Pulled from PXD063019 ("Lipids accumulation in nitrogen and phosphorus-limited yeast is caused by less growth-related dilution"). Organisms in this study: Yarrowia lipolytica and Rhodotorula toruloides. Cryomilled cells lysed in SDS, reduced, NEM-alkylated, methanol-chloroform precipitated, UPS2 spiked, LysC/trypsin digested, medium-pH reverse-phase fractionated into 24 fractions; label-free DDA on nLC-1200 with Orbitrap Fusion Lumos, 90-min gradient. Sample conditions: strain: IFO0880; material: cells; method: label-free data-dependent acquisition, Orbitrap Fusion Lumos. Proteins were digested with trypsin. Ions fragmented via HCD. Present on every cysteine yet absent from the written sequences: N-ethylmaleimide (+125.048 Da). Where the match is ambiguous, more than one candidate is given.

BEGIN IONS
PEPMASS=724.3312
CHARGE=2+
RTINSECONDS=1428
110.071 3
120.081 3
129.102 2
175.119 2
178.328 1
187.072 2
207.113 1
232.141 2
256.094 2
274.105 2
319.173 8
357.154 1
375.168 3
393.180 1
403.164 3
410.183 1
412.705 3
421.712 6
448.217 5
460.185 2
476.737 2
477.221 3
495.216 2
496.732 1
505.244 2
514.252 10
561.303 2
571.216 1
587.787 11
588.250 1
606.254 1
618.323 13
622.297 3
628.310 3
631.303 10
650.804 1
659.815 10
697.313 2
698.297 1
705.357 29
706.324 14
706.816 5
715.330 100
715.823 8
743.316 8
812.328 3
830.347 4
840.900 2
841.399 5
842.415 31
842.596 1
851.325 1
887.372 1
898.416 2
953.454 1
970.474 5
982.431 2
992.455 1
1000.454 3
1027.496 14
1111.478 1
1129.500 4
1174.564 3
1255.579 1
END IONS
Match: EGSFGQHSGLESGR
Probability correct: 0.99
Close rivals: none
Calculated mass: 1446.6488 Da
Bonds covered: 13 of 13
Peak identities: 715.330 is p-H2O 2+; 842.415 is y8; 705.357 is y7; 1027.496 is y10; 618.323 is y6; 587.787 is y11 2+; 631.303 is y12 2+; 659.815 is y13 2+; 514.252 is y10 2+; 715.823 is p-NH3 2+; 743.316 is b7; 319.173 is y3; 421.712 is y8 2+; 970.474 is y9; 448.217 is y4; 1129.500 is b11; 830.347 is b8; 120.081 is imm. F; 403.164 is b4-H2O; 1000.454 is b10; 622.297 is y12-H2O 2+; 412.705 is y8-H2O 2+; 1174.564 is y11; 812.328 is b8-H2O; 110.071 is imm. H; 256.094 is b3-H2O; 460.185 is b5-H2O; 274.105 is b3; 561.303 is y5; 232.141 is y2; 175.119 is y1; 476.737 is y9-H2O 2+; 187.072 is b2; 505.244 is y10-H2O 2+; 1111.478 is b11-H2O; 887.372 is b9; 650.804 is y13-H2O 2+; 588.250 is b6-H2O; 953.454 is y9-NH3; 606.254 is b6; 410.183 is GQHS internal